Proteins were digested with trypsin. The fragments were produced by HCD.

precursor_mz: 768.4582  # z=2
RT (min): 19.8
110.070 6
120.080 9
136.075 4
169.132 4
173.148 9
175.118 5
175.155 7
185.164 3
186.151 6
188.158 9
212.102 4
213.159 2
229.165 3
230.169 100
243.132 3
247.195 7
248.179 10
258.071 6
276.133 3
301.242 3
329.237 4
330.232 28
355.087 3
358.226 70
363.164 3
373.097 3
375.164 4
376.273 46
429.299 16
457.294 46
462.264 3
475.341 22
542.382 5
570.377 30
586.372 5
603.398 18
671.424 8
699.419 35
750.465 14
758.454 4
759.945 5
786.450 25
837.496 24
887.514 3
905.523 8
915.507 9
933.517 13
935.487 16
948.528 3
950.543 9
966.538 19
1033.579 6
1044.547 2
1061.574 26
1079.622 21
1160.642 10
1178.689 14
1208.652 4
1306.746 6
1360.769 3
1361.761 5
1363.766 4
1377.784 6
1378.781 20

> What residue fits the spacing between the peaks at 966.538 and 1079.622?
The difference is 113.084, which corresponds to leucine or isoleucine (L/I), residue mass 113.084.

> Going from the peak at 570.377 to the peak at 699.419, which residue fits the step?
The interval measures 129.042 and matches glutamate (E), residue mass 129.043.

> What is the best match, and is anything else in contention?
[+229.1629]-QVLESFQVK[+229.1629], 0.99

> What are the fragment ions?
tag ion: 230.169
b1+: 358.226
y1+: 376.273
b2+: 457.294
b4+: 699.419
b3+: 570.377
a1+: 330.232
b7+: 1061.574
b5+: 786.450
y5+: 837.496
y2+: 475.341
y7+: 1079.622
y6+: 966.538
y3+: 603.398
a2+: 429.299
y8+: 1178.689
y4+: 750.465
b6+: 933.517
b8+: 1160.642
b6-H2O+: 915.507
immonium F: 120.080
a6+: 905.523
a4+: 671.424
a7+: 1033.579
p-NH3++: 759.945
a3+: 542.382
y3-NH3+: 586.372
a5+: 758.454
y6-H2O+: 948.528
internal FQ: 276.133
internal LE: 243.132
internal SFQ: 363.164
internal VL-CO: 185.164
internal VL: 213.159
b7-NH3+: 1044.547

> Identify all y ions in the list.
y1, y2, y3, y4, y5, y6, y7 and y8.